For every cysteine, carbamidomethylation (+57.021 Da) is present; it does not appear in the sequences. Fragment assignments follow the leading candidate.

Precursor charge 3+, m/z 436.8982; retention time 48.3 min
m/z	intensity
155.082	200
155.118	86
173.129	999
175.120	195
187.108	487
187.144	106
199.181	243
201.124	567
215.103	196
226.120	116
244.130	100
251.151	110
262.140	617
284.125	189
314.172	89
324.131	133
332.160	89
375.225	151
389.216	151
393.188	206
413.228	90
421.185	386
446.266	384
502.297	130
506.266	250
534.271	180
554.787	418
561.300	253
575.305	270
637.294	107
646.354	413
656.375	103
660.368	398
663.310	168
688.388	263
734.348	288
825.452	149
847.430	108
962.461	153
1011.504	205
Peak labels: y2 +DK (262.140), y3 +L (375.225), y4 +A (446.266), y5 +E (575.305), y6 +L (688.388), y7 +H (825.452), y7^2 (413.228), y9 +GE (1011.504), y10^2 +P (554.787), b2 +VT (201.124), y2-18 (244.130), a2 (173.129), internal PG (155.082), internal HL (251.151), internal PGE (284.125), internal LEA (314.172), internal GEH (324.131), internal PGEH (421.185), internal PGEHL (534.271), internal PGEHLE (663.310)
Rank 1: VTPGEHLEALDK (prob. 99%)
Modifications: none; Formula: C57H93N15O20; Precursor neutral mass: 1307.673 Da; Residues whose order the peaks leave open: V1-T2, G4-E5, D11-K12

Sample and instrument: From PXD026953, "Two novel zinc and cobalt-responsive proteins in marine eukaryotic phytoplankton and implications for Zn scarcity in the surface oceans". Sample details: organism: Thalassiosira pseudonana; strain: CCMP1335; material: whole cells; treatment: cobalt added (no zinc); time: log phase; medium: EDTA-buffered trace metal seawater medium. The peptides come from proteins digested with trypsin. Note that the instrument was Q Exactive.